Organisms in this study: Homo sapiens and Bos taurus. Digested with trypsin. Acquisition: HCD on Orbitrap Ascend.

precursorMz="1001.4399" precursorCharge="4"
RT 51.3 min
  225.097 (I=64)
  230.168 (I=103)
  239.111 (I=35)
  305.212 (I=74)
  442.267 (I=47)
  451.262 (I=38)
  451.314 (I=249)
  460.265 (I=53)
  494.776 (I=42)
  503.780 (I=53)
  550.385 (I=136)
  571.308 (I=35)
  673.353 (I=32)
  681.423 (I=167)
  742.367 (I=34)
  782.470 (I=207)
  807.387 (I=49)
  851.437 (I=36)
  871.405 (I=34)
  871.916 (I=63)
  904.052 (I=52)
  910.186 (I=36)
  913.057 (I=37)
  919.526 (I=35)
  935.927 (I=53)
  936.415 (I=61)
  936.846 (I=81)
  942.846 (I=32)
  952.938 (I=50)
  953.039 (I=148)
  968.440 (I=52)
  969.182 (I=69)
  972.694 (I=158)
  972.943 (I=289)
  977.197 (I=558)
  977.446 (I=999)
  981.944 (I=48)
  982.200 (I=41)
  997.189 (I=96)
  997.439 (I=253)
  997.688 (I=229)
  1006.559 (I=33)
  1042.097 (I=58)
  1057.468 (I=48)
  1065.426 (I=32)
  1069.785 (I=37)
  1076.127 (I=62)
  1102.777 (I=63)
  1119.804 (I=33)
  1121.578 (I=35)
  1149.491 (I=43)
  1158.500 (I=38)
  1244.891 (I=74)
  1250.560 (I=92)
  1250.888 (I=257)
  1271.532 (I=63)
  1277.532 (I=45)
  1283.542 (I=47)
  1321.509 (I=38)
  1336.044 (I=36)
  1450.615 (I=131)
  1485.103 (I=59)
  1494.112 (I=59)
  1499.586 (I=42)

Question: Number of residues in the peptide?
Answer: 27 residues.

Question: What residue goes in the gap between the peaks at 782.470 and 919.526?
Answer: The spacing comes out at 137.056. That corresponds to histidine (H), residue mass 137.059.

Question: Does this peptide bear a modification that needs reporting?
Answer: Yes. The peptide carries the following: a TMTpro tag on the N-terminus, phosphorylation on S15 and a TMTpro tag on K27.

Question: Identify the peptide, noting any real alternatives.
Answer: (+304.21)-HEEQQRELEEEEENS(+79.97)DEDELDSHTMVK(+304.21)
Probability: 99%

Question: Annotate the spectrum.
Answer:
451.314	y1
550.385	y2
681.423	y3
782.470	y4
919.526	y5
460.265	y5(2+)
1006.559	y6
503.780	y6(2+)
1121.578	y7
442.267	b1
571.308	b2
742.367	b9(2+)
871.405	b11(2+)
935.927	b12(2+)
1057.468	b14(2+)
451.262	y5-18(2+)
494.776	y6-18(2+)
673.353	y9-18(2+)
1149.491	b16-98(2+)
1271.532	b18-98(2+)
1336.044	b19-98(2+)
305.212	intact tag

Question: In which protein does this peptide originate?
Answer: Serine/threonine-protein kinase 3 (STK3, Q13188, Homo sapiens), residues 302 to 328 (other genes whose proteins hold it: 1).

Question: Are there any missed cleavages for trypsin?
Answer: 1 missed, following R6.

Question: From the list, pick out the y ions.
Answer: y1, y2, y3, y4, y5, y6 and y7.

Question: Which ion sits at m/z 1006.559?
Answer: At m/z 1006.559: y6, corresponding to the last 6 residues (SHTMVK), charge 1+.